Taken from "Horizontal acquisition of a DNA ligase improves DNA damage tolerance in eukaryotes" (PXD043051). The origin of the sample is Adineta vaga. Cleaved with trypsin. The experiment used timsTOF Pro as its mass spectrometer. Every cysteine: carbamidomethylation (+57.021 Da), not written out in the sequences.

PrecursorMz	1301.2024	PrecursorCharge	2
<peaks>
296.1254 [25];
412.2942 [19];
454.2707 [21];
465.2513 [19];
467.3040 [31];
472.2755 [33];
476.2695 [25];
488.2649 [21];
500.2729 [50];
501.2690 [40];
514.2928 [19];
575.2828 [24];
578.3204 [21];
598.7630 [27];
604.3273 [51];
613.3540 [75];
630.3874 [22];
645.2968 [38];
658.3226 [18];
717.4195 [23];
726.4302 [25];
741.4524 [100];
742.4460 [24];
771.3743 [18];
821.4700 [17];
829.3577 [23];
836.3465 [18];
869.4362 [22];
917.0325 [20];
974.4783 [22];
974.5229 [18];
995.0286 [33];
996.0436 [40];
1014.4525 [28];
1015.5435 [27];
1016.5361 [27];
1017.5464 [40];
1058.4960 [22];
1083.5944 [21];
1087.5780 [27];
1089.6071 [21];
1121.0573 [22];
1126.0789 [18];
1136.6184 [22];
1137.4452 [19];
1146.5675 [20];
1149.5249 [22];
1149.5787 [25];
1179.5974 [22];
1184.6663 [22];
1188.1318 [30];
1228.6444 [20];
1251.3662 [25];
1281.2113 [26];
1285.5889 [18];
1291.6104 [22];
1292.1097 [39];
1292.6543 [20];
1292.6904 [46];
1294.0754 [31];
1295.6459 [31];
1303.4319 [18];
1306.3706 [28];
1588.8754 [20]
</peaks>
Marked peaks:
472.28	a5
476.27	y4
500.27	b5
604.33	y5
613.35	b6
717.42	y6
741.45	b7
821.47	b8-NH3
995.03	y18++
1015.54	y9
1083.59	b10
1292.69	prec-NH3++
Assignment: VE(me)TGVLKPNMVVSFAPSNLQTEVK, 35%; else something else, 65%